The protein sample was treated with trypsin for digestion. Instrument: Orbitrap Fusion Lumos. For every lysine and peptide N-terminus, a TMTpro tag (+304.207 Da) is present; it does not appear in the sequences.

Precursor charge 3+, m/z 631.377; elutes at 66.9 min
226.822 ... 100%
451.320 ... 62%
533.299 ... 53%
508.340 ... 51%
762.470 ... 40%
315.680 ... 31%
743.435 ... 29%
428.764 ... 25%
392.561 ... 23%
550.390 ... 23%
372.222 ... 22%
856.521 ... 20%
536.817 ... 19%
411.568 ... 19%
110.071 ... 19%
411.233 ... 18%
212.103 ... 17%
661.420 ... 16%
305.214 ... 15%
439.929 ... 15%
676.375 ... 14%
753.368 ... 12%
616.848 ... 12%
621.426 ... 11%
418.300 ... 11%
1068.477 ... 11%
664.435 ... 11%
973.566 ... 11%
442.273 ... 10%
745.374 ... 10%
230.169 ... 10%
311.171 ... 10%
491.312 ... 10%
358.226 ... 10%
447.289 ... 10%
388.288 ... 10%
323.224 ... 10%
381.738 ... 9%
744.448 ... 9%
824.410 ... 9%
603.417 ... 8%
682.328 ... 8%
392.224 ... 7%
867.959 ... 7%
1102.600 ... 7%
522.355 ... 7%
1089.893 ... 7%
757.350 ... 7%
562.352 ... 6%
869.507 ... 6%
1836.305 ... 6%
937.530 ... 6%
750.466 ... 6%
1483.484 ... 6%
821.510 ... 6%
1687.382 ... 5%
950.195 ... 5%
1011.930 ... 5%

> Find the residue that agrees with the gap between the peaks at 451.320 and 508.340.
The step is 57.020; glycine (G) has residue mass 57.021 and matches it.

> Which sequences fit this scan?
NNPLLVGESGVGK
Match probability: 99%
Other contenders: none found

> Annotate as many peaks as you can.
451.320 y1, 508.340 y2, 664.435 y4, 937.530 y7, 533.299 b2, 743.435 b4, 856.521 b5, 491.312 y2-NH3, 305.214 intact tag